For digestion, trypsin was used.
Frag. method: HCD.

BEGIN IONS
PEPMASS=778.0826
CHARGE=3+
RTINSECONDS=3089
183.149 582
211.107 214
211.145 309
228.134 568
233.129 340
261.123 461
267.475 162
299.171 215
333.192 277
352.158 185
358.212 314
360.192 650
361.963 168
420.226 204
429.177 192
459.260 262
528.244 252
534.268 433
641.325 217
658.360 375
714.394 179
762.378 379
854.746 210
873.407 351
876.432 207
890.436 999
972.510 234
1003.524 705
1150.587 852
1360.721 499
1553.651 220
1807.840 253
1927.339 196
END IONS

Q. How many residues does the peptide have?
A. The peptide has 20 residues.

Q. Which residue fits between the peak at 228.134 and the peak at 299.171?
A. The two peaks differ by 71.037; this matches alanine (A), residue mass 71.037.

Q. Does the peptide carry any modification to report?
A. No reportable modification.

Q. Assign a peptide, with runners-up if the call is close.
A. {"LNAPYVVSQPLFIQDINSWK": "firm, 99%"}

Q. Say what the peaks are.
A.
183.149	int(PL-CO)
211.107	b2-NH3
211.145	int(PL)
228.134	b2
233.129	int(PY-CO)
261.123	int(PY)
299.171	b3
333.192	y2
358.212	int(PLF)
360.192	int(PYV)
420.226	y3
459.260	int(PYVV)
534.268	y4
641.325	b6-NH3
658.360	b6
762.378	y6
873.407	y7-NH3
890.436	y7
972.510	b9
1003.524	y8
1150.587	y9
1360.721	y11

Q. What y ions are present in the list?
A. y2, y3, y4, y6, y7, y8, y9 and y11.